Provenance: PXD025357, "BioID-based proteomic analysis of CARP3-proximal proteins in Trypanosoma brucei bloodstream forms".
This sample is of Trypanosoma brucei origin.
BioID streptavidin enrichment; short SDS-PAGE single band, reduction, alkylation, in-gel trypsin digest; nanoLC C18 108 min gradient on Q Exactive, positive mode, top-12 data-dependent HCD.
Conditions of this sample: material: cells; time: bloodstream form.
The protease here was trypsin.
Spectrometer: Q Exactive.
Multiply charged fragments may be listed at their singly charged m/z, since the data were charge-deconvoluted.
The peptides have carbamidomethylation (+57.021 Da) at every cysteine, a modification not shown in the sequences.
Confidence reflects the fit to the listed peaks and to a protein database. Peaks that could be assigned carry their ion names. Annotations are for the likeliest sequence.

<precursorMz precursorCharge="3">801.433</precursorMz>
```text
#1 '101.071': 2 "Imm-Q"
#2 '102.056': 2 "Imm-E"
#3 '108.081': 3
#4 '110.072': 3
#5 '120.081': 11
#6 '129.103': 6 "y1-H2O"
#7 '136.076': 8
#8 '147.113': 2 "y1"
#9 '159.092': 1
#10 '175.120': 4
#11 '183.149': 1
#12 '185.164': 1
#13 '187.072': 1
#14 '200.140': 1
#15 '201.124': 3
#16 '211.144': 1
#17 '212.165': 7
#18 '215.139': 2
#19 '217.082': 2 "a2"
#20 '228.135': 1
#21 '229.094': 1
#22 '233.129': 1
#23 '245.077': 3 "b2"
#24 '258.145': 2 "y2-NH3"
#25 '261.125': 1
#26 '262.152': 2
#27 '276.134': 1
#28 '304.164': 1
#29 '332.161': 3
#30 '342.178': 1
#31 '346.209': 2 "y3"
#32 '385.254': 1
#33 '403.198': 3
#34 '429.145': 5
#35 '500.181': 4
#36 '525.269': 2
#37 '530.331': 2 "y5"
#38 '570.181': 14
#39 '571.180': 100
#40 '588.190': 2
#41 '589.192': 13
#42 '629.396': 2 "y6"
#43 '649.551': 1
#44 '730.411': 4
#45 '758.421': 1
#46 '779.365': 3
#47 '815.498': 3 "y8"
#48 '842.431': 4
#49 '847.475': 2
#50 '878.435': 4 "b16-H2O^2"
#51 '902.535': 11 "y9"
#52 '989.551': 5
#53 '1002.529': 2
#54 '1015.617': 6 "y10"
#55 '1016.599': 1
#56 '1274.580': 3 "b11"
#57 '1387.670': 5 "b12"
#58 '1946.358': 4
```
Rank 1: DETTKEQTLNNLLSSVVALAQK
Posterior probability: 0.90
PTMs: none | Chemical formula: C102H176N28O38 | Calculated monoisotopic mass: 2401.2700 Da | From protein: Ubiquitin-like 1-activating enzyme E1A (Tb09.211.3610, Q38DE8) | Location: 936-957 | Organism: Trypanosoma brucei | Measured neutral mass: 2401.277 Da